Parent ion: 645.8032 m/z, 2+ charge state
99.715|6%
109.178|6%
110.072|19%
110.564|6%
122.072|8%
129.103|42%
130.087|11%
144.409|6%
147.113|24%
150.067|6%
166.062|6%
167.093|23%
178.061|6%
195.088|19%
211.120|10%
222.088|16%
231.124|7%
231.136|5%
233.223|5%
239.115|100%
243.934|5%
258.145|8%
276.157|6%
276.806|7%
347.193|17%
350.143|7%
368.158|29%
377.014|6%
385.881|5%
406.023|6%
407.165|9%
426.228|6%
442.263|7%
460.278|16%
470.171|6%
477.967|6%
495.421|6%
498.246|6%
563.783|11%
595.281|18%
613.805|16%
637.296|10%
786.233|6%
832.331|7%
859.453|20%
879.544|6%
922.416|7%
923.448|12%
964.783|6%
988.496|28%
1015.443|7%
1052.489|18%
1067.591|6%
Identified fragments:
- immonium H, 110.072
- y_1-H2O+, 129.103
- y_1-NH3+, 130.087
- y_1+, 147.113
- a_2+, 211.120
- b_2+, 239.115
- y_2-H2O+, 258.145
- y_2+, 276.157
- y_3+, 347.193
- b_3-H2O+, 350.143
- b_3+, 368.158
- b_7-H2O++, 407.165
- y_4-H2O+, 442.263
- y_4+, 460.278
- y_10++, 595.281
- parent-CH4SO++, 613.805
- parent-NH3++, 637.296
- y_8-CH4SO+, 859.453
- y_8+, 923.448
- y_9-CH4SO+, 988.496
- y_9+, 1052.489
Putative peptide: THESM(+15.99)TQLAEK (secure)
Modifications: oxidation on M5
Molecular formula: C52H87N15O21S
Calculated monoisotopic mass: 1289.5922 Da
Mass error: -0.2 ppm
Share of listed intensity explained: 64%
Backbone bonds with an ion: 7 of 10
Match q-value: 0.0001
Source protein: Cytochrome P450, family 2, subfamily P, polypeptide 6 (LOC115591593, A0A671V956)
Protein positions: 89-99
Measured neutral mass: 1289.592 Da
Residues the ladder does not order: S4-Q7

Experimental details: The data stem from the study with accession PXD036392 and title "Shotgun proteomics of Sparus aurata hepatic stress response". The sample originates from Sparus aurata. The sample: material: liver; trial: net handling; time: 45 days. Proteins were digested with trypsin. Spectrometer: Q Exactive.